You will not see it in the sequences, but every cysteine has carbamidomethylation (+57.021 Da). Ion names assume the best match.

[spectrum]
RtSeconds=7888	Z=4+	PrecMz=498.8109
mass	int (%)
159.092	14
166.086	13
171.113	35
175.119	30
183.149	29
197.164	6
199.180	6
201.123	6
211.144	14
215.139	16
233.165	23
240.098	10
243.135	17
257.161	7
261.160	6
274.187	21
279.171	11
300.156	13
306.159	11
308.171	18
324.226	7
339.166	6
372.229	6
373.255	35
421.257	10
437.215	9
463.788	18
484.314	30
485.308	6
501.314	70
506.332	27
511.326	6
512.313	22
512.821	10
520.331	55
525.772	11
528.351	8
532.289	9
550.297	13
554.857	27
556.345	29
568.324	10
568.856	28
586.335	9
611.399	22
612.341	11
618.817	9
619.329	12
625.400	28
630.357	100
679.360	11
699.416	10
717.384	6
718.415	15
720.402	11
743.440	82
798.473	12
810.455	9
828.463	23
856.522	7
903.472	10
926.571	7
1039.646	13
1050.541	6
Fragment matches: [(175.119, "y1"), (183.149, "internal LP-CO"), (211.144, "internal LP"), (215.139, "internal IT"), (243.135, "internal EL"), (257.161, "y2-NH3"), (274.187, "y2"), (324.226, "internal LLP"), (372.229, "y6(2+)"), (373.255, "y3"), (463.788, "b8(2+)"), (484.314, "internal KELL"), (501.314, "y4"), (511.326, "b9-H2O(2+)"), (520.331, "b9(2+)"), (528.351, "a5"), (556.345, "b5"), (568.856, "b10(2+)"), (612.341, "y5-H2O"), (625.400, "b11(2+)"), (630.357, "y5"), (743.440, "y6"), (856.522, "y7"), (926.571, "b8"), (1039.646, "b9")]
Sequence: KITNVKELLPILEQVVR
How sure: near certain
Competing matches: none found
Mods: none
Formula: C91H162N24O25
Calculated mass: 1991.2143 Da
Intensity explained: 57%
Species: Aquifex aeolicus
Order not fixed by the main ion series: K1-V5, K6-L8

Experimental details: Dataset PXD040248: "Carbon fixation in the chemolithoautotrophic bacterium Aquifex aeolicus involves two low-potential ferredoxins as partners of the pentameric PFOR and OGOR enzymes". Origin (species): Aquifex aeolicus. Recorded for this sample: strain: VF5; material: cells; medium: SME mineral medium with H2/CO2 and thiosulfate; time: late exponential phase; extract: soluble fraction. The peptides come from proteins digested with trypsin. The fragmentation method was HCD, and the measurements were made on Q Exactive.